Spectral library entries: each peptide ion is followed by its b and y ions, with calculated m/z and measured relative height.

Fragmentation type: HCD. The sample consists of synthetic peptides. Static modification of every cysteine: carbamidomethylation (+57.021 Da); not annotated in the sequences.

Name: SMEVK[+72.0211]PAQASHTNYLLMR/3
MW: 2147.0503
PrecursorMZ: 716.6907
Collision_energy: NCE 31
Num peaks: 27
175.119 999 y1
210.125 19 y3 2+
219.080 213 b2
324.157 57 b5 2+
348.122 485 b3
419.243 59 y3
447.191 271 b4
455.744 35 y7 2+
507.750 35 b9 2+
524.274 122 y8 2+
532.328 10 y4
567.790 63 y9 2+
603.308 157 y10 2+
647.307 45 b5
751.383 871 y13 2+
815.397 101 b7
851.441 599 y14 2+
865.414 29 b15 2+
900.975 19 y15 2+
910.482 177 y7
965.496 71 y16 2+
1047.540 154 y8
1101.525 17 b10
1134.572 237 y9
1205.609 147 y10
1333.668 22 y11
1501.758 92 y13

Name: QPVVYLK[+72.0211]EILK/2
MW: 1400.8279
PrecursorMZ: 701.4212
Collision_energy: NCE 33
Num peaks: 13
147.113 305 y1
226.119 52 b2
260.197 274 y2
325.187 94 b3
373.281 145 y3
489.797 56 y7 2+
502.324 183 y4
515.284 73 b8 2+
702.440 440 y5
815.524 737 y6
978.587 999 y7
1077.655 327 y8
1176.724 297 y9

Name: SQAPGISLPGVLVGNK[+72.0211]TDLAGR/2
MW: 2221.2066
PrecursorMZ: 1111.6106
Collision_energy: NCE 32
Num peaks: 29
175.119 53 y1
216.098 315 b2
232.140 93 y2
287.135 226 b3
303.178 34 y3
416.262 159 y4
441.209 40 b5
554.293 123 b6
632.336 95 y6
641.325 65 b7
734.910 63 y14 2+
754.409 167 b8
791.452 9 y15 2+
832.452 50 y7
908.484 13 b10
946.495 122 y8
968.547 553 y19 2+
1003.517 182 y9
1004.065 42 y20 2+
1102.585 218 y10
1120.636 22 b12
1215.669 247 y11
1219.704 25 b13
1371.759 28 y13
1468.812 999 y14
1581.896 54 y15
1590.885 30 b16
1668.928 206 y16
1936.086 77 y19

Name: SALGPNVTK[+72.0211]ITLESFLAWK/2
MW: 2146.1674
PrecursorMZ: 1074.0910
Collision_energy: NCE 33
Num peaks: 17
147.113 234 y1
159.076 195 b2
329.182 139 b4
333.192 629 y2
404.229 468 y3
517.313 426 y4
639.346 223 b7
664.382 301 y5
751.414 557 y6
880.456 317 y7
993.540 380 y8
1094.588 999 y9
1207.672 796 y10
1407.788 438 y11
1508.836 877 y12
1607.904 174 y13
1876.021 116 y16

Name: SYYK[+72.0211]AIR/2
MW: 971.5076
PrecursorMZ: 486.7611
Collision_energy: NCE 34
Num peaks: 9
175.119 179 y1
251.103 124 b2
288.203 80 y2
359.240 6 y3
361.713 18 y5 2+
414.166 18 b3
559.356 492 y4
722.420 999 y5
885.483 16 y6

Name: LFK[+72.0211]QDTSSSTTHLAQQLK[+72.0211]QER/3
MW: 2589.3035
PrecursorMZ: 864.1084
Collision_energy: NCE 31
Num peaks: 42
175.119 353 y1
261.160 396 b2
304.162 172 y2
432.220 163 y3
437.243 3 y6 2+
461.276 733 b3
490.240 5 b8 2+
589.334 87 b4
632.336 178 y4
661.862 202 y10 2+
703.333 39 b12 2+
704.361 43 b5
712.386 74 y11 2+
745.420 187 y5
759.875 7 b13 2+
762.910 69 y12 2+
795.394 19 b14 2+
805.409 9 b6
806.426 102 y13 2+
849.942 185 y14 2+
859.423 6 b15 2+
873.479 128 y6
892.441 7 b7
893.458 322 y15 2+
943.982 508 y16 2+
979.473 10 b8
979.995 5 b17 2+
1001.495 999 y17 2+
1065.525 588 y18 2+
1072.575 657 y8
1144.082 31 b19 2+
1165.583 546 y19 2+
1185.659 307 y9
1208.603 14 b20 2+
1239.117 28 y20 2+
1268.600 6 b11
1322.718 171 y10
1423.765 72 y11
1524.813 20 y12
1611.845 36 y13
1698.877 31 y14
1785.909 4 y15

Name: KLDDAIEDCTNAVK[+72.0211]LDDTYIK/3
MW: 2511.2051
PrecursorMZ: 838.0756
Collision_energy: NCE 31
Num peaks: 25
147.113 999 y1
242.186 133 b2
260.197 447 y2
357.213 75 b3
393.206 33 b7 2+
423.260 140 y3
450.719 61 b8 2+
530.734 35 b9 2+
534.285 238 y8 2+
543.277 143 b5
581.258 43 b10 2+
583.819 20 y9 2+
638.280 33 b11 2+
639.335 174 y5
656.361 294 b6
673.798 202 b12 2+
754.362 549 y6
785.404 209 b7
867.446 641 y7
900.431 93 b8
928.933 93 y15 2+
1045.483 28 b18 2+
1067.562 486 y8
1166.630 132 y9
1237.667 12 y10

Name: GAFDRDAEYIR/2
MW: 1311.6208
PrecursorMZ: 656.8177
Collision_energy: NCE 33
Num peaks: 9
129.066 73 b2
175.119 999 y1
288.203 111 y2
451.266 378 y3
580.309 212 y4
733.326 60 b7
862.369 243 b8
1025.432 202 b9
1138.516 89 b10

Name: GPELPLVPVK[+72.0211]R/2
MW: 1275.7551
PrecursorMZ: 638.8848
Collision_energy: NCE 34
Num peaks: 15
155.081 151 b2
175.119 56 y1
284.124 437 b3
335.716 5 y5 2+
375.235 6 y2
397.208 57 b4
440.784 12 y7 2+
494.261 9 b5
497.326 7 y8 2+
571.356 247 y4
670.425 76 y5
783.509 57 y6
880.561 999 y7
993.646 53 y8
1122.688 29 y9

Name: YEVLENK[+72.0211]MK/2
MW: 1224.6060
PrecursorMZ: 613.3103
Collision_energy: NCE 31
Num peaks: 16
147.113 273 y1
278.153 55 y2
293.113 999 b2
392.182 148 b3
417.723 38 y6 2+
467.257 19 y7 2+
474.737 23 b7 2+
478.269 62 y3
540.258 6 b8 2+
592.312 162 y4
634.308 22 b5
721.355 279 y5
834.439 415 y6
933.507 421 y7
948.467 21 b7
1062.550 33 y8

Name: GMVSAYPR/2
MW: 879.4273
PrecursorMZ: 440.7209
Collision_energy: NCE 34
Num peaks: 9
175.119 75 y1
189.069 309 b2
272.172 122 y2
288.138 21 b3
375.170 4 b4
435.235 103 y3
506.272 251 y4
593.304 999 y5
692.373 460 y6

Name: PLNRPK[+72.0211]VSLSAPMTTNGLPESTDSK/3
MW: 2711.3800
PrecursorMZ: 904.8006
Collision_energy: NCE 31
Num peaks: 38
147.113 606 y1
211.144 60 b2
234.145 119 y2
325.187 34 b3
349.172 145 y3
439.266 217 b7 2+
467.230 40 y9 2+
482.782 129 b8 2+
537.251 208 y5
539.324 309 b9 2+
582.840 40 b10 2+
618.359 87 b11 2+
625.299 36 y12 2+
666.294 24 y6
666.885 27 b12 2+
690.819 49 y13 2+
732.406 42 b13 2+
763.347 999 y7
778.457 140 b6
833.453 16 b15 2+
874.922 11 y17 2+
876.431 146 y8
877.525 220 b7
890.475 50 b16 2+
918.985 75 b17 2+
933.452 120 y9
964.557 130 b8
1047.495 98 y10
1077.641 146 b9
1088.575 75 b20 2+
1148.543 120 y11
1164.674 171 b10
1182.615 16 b22 2+
1235.711 438 b11
1380.631 17 y13
1463.804 98 b13
1477.684 262 y14
1950.048 10 b18

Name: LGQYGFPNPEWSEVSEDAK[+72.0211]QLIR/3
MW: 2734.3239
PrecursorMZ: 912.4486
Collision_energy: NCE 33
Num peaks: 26
171.113 58 b2
175.119 469 y1
288.203 263 y2
299.171 167 b3
401.287 168 y3
462.235 39 b4
519.256 46 b5
529.346 282 y4
666.325 212 b6
729.462 245 y5
763.377 21 b7
800.499 360 y6
877.420 151 b8
915.526 463 y7
929.963 35 y15 2+
1035.510 17 y17 2+
1044.568 289 y8
1103.516 132 b10
1131.600 999 y9
1230.669 329 y10
1289.595 44 b11
1359.711 104 y11
1446.743 198 y12
1505.670 36 b13
1632.823 103 y13
1858.918 20 y15

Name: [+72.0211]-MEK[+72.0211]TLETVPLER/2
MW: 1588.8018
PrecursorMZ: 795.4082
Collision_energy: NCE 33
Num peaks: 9
175.119 703 y1
514.298 999 y4
613.367 153 y5
714.414 227 y6
843.457 380 y7
956.541 274 y8
1057.589 535 y9
1257.705 100 y10
1386.747 106 y11